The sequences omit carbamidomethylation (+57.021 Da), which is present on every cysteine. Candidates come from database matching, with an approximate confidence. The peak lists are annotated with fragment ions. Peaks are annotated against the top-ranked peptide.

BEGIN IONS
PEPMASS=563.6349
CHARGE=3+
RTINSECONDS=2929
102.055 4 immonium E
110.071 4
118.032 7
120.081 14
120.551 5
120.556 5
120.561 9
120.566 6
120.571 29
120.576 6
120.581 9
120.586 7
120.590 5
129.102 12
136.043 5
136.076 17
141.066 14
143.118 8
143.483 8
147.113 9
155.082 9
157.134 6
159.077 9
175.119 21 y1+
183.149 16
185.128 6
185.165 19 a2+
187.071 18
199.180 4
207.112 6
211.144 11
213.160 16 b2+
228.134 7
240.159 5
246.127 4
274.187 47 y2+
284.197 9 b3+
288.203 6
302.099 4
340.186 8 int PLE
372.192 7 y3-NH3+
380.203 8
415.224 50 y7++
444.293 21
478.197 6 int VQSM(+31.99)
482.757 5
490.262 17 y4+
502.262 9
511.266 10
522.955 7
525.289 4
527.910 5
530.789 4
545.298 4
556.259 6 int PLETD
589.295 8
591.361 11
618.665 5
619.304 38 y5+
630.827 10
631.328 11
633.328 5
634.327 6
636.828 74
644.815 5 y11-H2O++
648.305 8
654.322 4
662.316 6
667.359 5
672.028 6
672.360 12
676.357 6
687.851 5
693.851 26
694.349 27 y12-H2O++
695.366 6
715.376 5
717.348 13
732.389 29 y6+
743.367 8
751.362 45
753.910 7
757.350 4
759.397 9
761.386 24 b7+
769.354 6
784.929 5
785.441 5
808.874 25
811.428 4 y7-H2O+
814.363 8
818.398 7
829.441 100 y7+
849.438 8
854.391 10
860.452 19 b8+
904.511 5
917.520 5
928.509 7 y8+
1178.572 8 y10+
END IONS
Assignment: LVAVQSM(+31.99)VPLETDVR (85%); else none of these (15%)
Calculated mass: 1687.8815 Da
Precursor mass error: +0.8 ppm
Matched intensity: 38%
Species: Caenorhabditis elegans
Measured neutral mass: 1687.883 Da
Order taken from the database: L1-V2, V4-Q5, S6-M7, T12-D13

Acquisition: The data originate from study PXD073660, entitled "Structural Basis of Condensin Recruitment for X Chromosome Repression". The material is from Caenorhabditis elegans. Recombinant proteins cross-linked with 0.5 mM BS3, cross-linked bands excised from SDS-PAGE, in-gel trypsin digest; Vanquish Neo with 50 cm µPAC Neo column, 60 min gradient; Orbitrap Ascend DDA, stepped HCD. Protease: trypsin. Acquisition instrument: Orbitrap Ascend.